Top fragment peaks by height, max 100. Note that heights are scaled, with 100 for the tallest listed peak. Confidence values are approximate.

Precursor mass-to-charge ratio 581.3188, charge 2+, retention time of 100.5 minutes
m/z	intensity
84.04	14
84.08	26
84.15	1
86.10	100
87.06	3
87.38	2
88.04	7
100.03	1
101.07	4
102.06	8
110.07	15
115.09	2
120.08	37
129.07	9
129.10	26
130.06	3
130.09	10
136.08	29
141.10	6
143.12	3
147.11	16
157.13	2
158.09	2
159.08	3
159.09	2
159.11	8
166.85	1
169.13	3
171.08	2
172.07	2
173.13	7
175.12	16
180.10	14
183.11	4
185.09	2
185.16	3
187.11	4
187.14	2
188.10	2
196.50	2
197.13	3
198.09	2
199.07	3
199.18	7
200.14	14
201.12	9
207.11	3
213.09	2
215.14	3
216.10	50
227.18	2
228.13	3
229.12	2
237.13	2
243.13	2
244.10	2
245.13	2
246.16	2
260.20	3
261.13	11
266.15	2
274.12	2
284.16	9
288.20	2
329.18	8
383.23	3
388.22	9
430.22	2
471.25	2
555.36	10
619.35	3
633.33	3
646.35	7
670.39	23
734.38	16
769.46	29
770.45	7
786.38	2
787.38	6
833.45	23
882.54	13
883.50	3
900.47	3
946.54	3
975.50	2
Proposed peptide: TNIVDM(ox)LIAR (high)
Mods: oxidation on M6
Monoisotopic mass: 1160.6223 Da
Error: +0.6 ppm
Cleavages seen: 6 of 9
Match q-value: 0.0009
Source protein: ILK (MEDL_63016, A0A8S3V1Y2)
Location: 47-56
Order taken from the database: T1-N2, M6-I8
Peak labels: 86.10 -> immonium L/I, 87.06 -> immonium N, 88.04 -> immonium D, 158.09 -> y1-NH3, 175.12 -> y1, 188.10 -> a2, 198.09 -> b2-H2O, 199.07 -> b2-NH3, 216.10 -> b2, 246.16 -> y2, 329.18 -> b3, 555.36 -> y5-CH4SO, 619.35 -> y5, 670.39 -> y6-CH4SO, 734.38 -> y6, 769.46 -> y7-CH4SO, 786.38 -> b7-NH3, 833.45 -> y7, 882.54 -> y8-CH4SO, 946.54 -> y8

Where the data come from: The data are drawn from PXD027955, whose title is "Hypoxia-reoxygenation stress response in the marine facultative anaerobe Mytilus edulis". organism=Mytilus edulis. The sample: material: digestive gland mitochondria; extract: phosphoprotein enrichment; treatment: normoxic control. Digestion was done with trypsin. The mass spectrometer was Q Exactive.